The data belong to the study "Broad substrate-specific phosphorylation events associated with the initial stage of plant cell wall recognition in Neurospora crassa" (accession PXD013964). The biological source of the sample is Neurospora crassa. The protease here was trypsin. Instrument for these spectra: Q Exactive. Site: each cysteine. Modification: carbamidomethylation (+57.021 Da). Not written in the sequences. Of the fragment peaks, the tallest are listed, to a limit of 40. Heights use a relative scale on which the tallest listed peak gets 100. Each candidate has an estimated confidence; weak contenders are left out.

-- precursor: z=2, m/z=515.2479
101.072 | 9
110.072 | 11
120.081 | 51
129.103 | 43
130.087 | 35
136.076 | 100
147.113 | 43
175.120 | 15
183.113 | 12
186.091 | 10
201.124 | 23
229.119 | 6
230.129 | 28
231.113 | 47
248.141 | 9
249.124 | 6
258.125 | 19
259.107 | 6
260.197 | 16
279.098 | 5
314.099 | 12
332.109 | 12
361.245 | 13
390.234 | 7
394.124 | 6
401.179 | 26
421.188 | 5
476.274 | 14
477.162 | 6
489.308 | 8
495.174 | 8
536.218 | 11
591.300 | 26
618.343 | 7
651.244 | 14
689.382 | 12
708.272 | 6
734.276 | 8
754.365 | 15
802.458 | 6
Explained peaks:
y1 +K 147.11
y2 +L 260.20
y3 +T 361.25
y4 +D 476.27
y5 +D 591.30
y6 +Y 754.37
y1-H2O 129.10
y1-NH3 130.09
y4-NH3^2 230.13
b2-H2O 258.13
b2-NH3 259.11
b3-H2O 421.19
b4-H2O 536.22
b5-H2O 651.24
a1 101.07
a2 248.14
internal-YD 279.10
internal-DDT-H2O 314.10
internal-DDT 332.11
internal-YDD 394.12
internal-YDDT 495.17
imm. F 120.08
imm. Y 136.08
Top hit: QFYDDTLK, 0.99
Mods: none
Precursor mass error: -0.2 ppm
Share of listed intensity explained: 70%
Bond coverage: 6 of 7
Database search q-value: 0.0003
From protein: fumarate reductase (NADH) (NCU02580, Q7SHN7)
Location: 67-74